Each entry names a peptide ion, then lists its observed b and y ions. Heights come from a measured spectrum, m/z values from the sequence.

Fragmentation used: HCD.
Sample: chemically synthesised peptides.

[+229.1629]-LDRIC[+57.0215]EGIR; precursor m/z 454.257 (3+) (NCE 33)
175.119|78 y1; 288.203|3 y2; 307.695|24 b3++; 317.652|8 y5++; 343.254|15 b1; 345.224|55 y3; 364.237|3 b4++; 444.252|10 b5++; 452.245|76 y7++; 458.281|49 b2;
474.267|39 y4; 508.773|26 b6++; 509.759|15 y8++; 537.284|100 b7++; 593.826|54 b8++; 634.298|57 y5; 747.382|19 y6; 1073.561|6 b7

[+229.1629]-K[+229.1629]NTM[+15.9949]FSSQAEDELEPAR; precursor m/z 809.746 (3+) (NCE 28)
175.119|24 y1; 294.218|8 b1++; 343.209|100 y3; 351.239|8 b2++; 401.763|20 b3++; 472.251|12 y4; 475.281|24 b4++; 548.815|24 b5++; 585.336|32 y5; 587.428|8 b1;
592.331|28 b6++; 635.847|16 b7++; 699.876|32 b8++; 714.378|52 y6; 735.395|24 b9++; 799.916|24 b10++; 829.405|24 y7; 857.430|32 b11++; 921.951|16 b12++; 958.448|20 y8;
978.493|8 b13++; 1029.485|28 y9; 1043.014|16 b14++; 1157.543|8 y10; 1244.575|12 y11; 1331.607|12 y12

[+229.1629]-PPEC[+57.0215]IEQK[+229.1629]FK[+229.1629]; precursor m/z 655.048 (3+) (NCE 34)
376.276|100 y1; 504.834|50 y4++; 523.344|50 y2; 818.960|100 y9++

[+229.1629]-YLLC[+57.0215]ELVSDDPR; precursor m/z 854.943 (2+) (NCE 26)
175.119|2 y1; 272.172|100 y2; 387.199|2 y3; 393.234|2 b1; 506.318|3 b2; 619.402|3 b3; 779.432|1 b4; 908.475|3 b5; 1021.559|3 b6; 1120.627|5 b7;
1316.651|1 y11; 1322.686|4 b9; 1437.713|49 b10

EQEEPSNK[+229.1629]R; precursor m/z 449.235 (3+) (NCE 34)
175.119|5 y1; 258.108|2 b2; 266.692|1 y2++; 323.714|2 y3++; 367.230|6 y4++; 415.756|100 y5++; 480.277|18 y6++; 544.799|45 y7++; 586.293|2 b8++; 608.828|2 y8++

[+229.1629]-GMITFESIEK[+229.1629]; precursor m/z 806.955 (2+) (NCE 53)
287.192|100 b1; 376.276|17 y1; 418.232|87 b2; 505.318|5 y2; 531.316|29 b3; 618.402|2 y3; 632.364|21 b4; 705.434|1 y4; 779.432|4 b5; 908.475|5 b6;
995.507|1 b7

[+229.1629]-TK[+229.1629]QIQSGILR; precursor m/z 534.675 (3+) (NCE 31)
175.119|90 y1; 288.203|6 y2; 331.218|10 b1; 344.742|18 b2++; 408.771|39 b3++; 458.309|6 y4; 465.313|35 b4++; 529.342|82 b5++; 545.341|20 y5; 572.858|16 b6++;
601.369|92 b7++; 636.404|22 y9++; 657.911|100 b8++; 673.399|29 y6; 714.453|57 b9++; 786.483|10 y7; 914.542|12 y8

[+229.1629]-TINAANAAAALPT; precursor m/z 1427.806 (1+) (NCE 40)
217.118|7 y2; 331.218|94 b1; 444.302|48 b2; 558.345|100 b3; 629.382|73 b4; 700.419|55 b5; 814.462|80 b6; 885.499|57 b7; 956.536|42 b8; 1027.573|16 b9;
1098.610|3 b10